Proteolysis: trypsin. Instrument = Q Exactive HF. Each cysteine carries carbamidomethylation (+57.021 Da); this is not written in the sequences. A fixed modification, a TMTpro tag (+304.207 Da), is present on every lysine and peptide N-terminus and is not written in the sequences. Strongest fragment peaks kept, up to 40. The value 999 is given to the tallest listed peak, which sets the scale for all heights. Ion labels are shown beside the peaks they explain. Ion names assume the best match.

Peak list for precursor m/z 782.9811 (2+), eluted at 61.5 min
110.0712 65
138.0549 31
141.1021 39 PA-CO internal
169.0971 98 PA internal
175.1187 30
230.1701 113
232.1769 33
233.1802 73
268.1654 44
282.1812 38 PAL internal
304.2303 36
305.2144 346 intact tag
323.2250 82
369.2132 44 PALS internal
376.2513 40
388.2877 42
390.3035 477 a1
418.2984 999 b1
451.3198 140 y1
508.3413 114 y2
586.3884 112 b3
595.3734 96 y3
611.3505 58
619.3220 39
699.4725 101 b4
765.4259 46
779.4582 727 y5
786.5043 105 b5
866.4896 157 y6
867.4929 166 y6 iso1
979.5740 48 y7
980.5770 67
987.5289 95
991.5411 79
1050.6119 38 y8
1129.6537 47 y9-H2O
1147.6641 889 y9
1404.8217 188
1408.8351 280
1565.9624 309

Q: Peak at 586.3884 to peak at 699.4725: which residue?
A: Gap: 113.0841 | Match: leucine or isoleucine (L/I) | Residue mass: 113.0841

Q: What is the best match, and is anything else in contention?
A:
1) IPALSPSSGK - confident

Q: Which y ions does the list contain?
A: y1, y2, y3, y5, y6, y7, y8 and y9.

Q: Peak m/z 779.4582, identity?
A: m/z 779.4582 is assigned as y5, that is, the last 5 residues (PSSGK), charge 1+.

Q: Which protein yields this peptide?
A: Enhancer trap locus 4 (Etl4, A0A8I6GEH8), residues 1851 to 1860.